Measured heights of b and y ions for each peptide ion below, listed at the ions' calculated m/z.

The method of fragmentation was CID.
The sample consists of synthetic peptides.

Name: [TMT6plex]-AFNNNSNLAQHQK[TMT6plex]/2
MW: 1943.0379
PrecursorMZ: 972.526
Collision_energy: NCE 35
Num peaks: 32
301.207 8 b1
376.276 43 y1
448.276 20 b2
477.290 2 y6 2+
504.334 53 y2
534.312 6 y7 2+
562.319 26 b3
577.828 3 y8 2+
634.849 1 y9 2+
641.393 100 y3
676.362 24 b4
720.863 9 b11 2+
748.892 3 y11 2+
769.452 22 y4
784.892 8 b12 2+
790.405 41 b5
822.426 20 y12 2+
840.489 62 y5
877.437 19 b6
953.573 27 y6
991.479 34 b7
1067.616 22 y7
1104.564 55 b8
1154.648 27 y8
1175.601 53 b9
1268.691 32 y9
1303.659 70 b10
1382.734 15 y10
1440.718 28 b11
1496.777 23 y11
1568.777 25 b12
1643.845 14 y12

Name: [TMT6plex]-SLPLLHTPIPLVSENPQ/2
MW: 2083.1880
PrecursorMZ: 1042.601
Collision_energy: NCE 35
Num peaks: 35
358.172 4 y3
430.286 4 b2
527.339 2 b3
544.837 7 b8 2+
574.247 3 y5
601.379 10 b9 2+
640.423 19 b4
673.315 2 y6
706.447 11 b11 2+
753.507 13 b5
755.982 15 b12 2+
779.435 2 y14 2+
786.399 5 y7
799.498 5 b13 2+
827.962 3 y15 2+
864.019 9 b14 2+
883.452 25 y8
884.504 8 y16 2+
890.566 19 b6
921.040 100 b15 2+
969.567 14 b16 2+
991.614 28 b7
996.536 13 y9
1088.667 3 b8
1093.589 10 y10
1194.636 5 y11
1201.751 43 b9
1331.695 5 y12
1411.887 9 b11
1444.779 2 y13
1510.956 11 b12
1654.916 3 y15
1727.031 10 b14
1768.000 1 y16
1841.073 6 b15

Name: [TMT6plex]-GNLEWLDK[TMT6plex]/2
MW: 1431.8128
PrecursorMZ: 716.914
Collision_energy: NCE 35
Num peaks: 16
287.192 3 b1
376.276 100 y1
401.235 11 b2
491.303 18 y2
514.319 16 b3
516.800 2 y6 2+
573.821 2 y7 2+
604.387 24 y3
643.361 52 b4
790.466 39 y4
829.441 21 b5
919.509 13 y5
942.525 15 b6
1032.593 6 y6
1057.552 88 b7
1146.636 5 y7

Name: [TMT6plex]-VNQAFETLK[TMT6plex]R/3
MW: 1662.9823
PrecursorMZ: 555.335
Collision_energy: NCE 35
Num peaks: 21
175.119 11 y1
323.234 4 y3 2+
329.239 13 b1
373.758 91 y4 2+
438.279 2 y5 2+
443.282 11 b2
511.813 4 y6 2+
532.377 2 y2
547.332 2 y7 2+
571.340 22 b3
611.361 9 y8 2+
642.377 42 b4
645.461 4 y3
668.383 62 y9 2+
745.443 100 b9 2+
746.509 56 y4
789.446 13 b5
875.551 4 y5
918.488 36 b6
1019.536 4 b7
1022.620 4 y6

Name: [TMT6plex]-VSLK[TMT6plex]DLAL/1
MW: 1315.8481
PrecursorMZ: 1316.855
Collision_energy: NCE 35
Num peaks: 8
529.355 2 b3
788.508 6 y5
886.613 19 b4
901.592 4 y6
988.624 19 y7
1001.640 100 b5
1114.724 44 b6
1185.761 65 b7

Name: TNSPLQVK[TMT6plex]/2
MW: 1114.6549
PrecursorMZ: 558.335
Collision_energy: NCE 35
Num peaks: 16
216.098 14 b2
303.130 14 b3
358.747 9 y4 2+
376.276 100 y1
400.183 5 b4
407.273 98 y5 2+
450.789 92 y6 2+
475.344 45 y2
507.811 10 y7 2+
513.267 13 b5
603.403 21 y3
641.325 12 b6
716.487 7 y4
740.394 23 b7
813.540 40 y5
900.572 11 y6

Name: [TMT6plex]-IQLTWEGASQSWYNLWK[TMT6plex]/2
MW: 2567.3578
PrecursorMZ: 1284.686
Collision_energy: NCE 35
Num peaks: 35
376.276 34 y1
471.313 45 b2
562.355 52 y2
584.397 51 b3
675.439 32 y3
677.361 5 y8 2+
685.445 65 b4
756.396 2 y10 2+
784.907 3 y11 2+
789.482 42 y4
849.428 8 y12 2+
871.524 29 b5
942.468 5 y13 2+
952.545 35 y5
992.991 6 y14 2+
1000.567 100 b6
1049.533 6 y15 2+
1057.588 32 b7
1113.563 17 y16 2+
1128.625 60 b8
1138.625 71 y6
1215.657 29 b9
1225.657 57 y7
1343.716 22 b10
1353.715 22 y8
1430.748 20 b11
1440.747 57 y9
1511.784 14 y10
1568.806 83 y11
1616.827 11 b12
1697.849 26 y12
1779.890 23 b13
1883.928 25 y13
1893.933 11 b14
1984.975 34 y14

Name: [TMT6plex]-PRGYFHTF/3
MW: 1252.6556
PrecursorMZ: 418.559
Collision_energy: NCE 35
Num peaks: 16
166.086 21 y1
242.166 6 b2 2+
267.134 31 y2
270.676 4 b3 2+
352.208 4 b4 2+
357.666 29 y5 2+
386.177 10 y6 2+
404.193 38 y3
425.742 6 b5 2+
464.227 12 y7 2+
483.324 2 b2
494.272 100 b6 2+
540.346 2 b3
544.796 35 b7 2+
551.261 10 y4
850.477 2 b5

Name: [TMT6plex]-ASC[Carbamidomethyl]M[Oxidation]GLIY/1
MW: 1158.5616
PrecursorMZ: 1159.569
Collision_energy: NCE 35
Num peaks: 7
388.239 2 b2
548.270 6 b3
695.305 4 b4
752.327 5 b5
859.369 1 y7
865.411 47 b6
978.495 100 b7

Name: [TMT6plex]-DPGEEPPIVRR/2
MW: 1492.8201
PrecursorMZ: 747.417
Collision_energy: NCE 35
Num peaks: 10
345.197 10 b1
369.243 4 y6 2+
575.322 100 y10 2+
628.314 2 b4
660.361 1 b10 2+
737.478 6 y6
757.357 4 b5
866.521 1 y7
1149.637 12 y10
1319.716 3 b10